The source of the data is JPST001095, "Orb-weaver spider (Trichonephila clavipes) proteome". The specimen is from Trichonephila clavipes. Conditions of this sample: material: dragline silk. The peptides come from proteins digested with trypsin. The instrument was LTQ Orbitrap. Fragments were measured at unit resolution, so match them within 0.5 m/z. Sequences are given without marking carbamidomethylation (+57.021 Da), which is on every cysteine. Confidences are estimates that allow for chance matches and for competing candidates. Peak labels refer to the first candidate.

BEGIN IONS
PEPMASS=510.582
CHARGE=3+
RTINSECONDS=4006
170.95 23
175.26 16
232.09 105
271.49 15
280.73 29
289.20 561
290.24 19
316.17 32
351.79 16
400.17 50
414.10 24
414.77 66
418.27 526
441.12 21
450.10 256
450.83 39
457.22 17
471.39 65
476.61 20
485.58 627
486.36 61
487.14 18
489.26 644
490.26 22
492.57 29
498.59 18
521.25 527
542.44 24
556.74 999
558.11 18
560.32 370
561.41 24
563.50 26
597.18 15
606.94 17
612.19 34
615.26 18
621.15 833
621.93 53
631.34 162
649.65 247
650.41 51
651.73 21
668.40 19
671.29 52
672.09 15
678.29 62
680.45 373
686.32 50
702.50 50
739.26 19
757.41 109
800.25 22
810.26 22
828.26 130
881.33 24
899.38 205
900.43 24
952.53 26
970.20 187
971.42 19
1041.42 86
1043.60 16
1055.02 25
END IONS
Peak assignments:
232.09 y2
280.73 y6^2
289.20 y3
316.17 y7^2
418.27 y4
450.10 b12^2
485.58 b13^2
489.26 y5
490.26 y5+i
521.25 b14^2
556.74 b15^2
560.32 y6
561.41 y6+i
615.26 b8
621.15 b16^2
631.34 y7
649.65 b17^2
651.73 y16^2
671.29 y17-H2O^2
678.29 b18^2
680.45 y17^2
686.32 b9
702.50 y8
757.41 b10
828.26 b11
899.38 b12
900.43 b12+i
952.53 b13-H2O
1041.42 b14
1043.60 y13
Best hit: GLGGDSGAAAAAAAAEGGR
Conf.: 99%
Other possibilities: n/a
Intensity explained: 87%
Cleavages seen: 14 of 18
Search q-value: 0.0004